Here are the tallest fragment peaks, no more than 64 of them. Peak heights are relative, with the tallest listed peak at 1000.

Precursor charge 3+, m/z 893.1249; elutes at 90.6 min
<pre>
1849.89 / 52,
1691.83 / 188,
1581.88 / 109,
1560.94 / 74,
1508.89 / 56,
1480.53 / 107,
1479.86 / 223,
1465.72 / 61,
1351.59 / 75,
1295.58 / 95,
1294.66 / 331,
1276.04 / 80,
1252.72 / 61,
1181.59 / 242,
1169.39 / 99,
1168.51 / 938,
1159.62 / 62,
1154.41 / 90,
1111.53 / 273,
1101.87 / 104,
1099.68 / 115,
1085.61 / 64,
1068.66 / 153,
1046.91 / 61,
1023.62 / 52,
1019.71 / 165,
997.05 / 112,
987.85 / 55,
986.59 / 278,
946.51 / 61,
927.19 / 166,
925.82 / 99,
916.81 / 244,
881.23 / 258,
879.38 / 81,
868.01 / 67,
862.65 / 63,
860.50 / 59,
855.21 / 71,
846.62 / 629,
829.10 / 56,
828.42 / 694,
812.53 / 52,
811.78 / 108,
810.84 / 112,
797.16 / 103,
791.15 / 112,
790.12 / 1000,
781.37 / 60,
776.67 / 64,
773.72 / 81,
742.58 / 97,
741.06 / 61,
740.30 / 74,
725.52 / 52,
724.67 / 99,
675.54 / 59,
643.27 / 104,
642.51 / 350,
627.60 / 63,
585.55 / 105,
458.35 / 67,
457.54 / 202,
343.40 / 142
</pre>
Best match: AGVDPGEVDEVILGQVLSAGEGQNPAR
Confidence: 99%
PTMs: none | Chemical formula: C113H185N33O42 | Theoretical neutral mass: 2676.3355 Da | Precursor mass error: +6.5 ppm | Share of listed intensity explained: 68% | Cleavages seen: 12 of 26 | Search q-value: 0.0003 | Source protein: Beta-ketothiolase (GR204_19850, A0A6P0B931) | Residues: 43-69 | Protein's organism: Rhizobium leguminosarum | Precursor neutral mass: 2676.353 Da
Ion assignments:
343.40 y3 or b4
457.54 y4
458.35 y4 isotope
585.55 y5
642.51 y6
790.12 b16++
828.42 y8
846.62 b17++
855.21 y17++
881.23 b18-H2O++
916.81 b19-H2O++
925.82 b19++
986.59 y10
1068.66 b11
1099.68 y11
1111.53 b23++
1168.51 y23++ or b24++
1181.59 b12
1294.66 b13
1295.58 b13 isotope
1351.59 b14
1479.86 b15
1560.94 b16-H2O
1691.83 b17
1849.89 b19

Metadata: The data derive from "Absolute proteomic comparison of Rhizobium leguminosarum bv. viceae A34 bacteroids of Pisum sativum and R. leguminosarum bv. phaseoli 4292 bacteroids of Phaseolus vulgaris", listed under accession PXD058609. The sample: material: root nodule bacteroids. The digesting enzyme was trypsin. Setup: LTQ Orbitrap, CID. Low-resolution MS/MS; allow 0.5 m/z on fragment masses.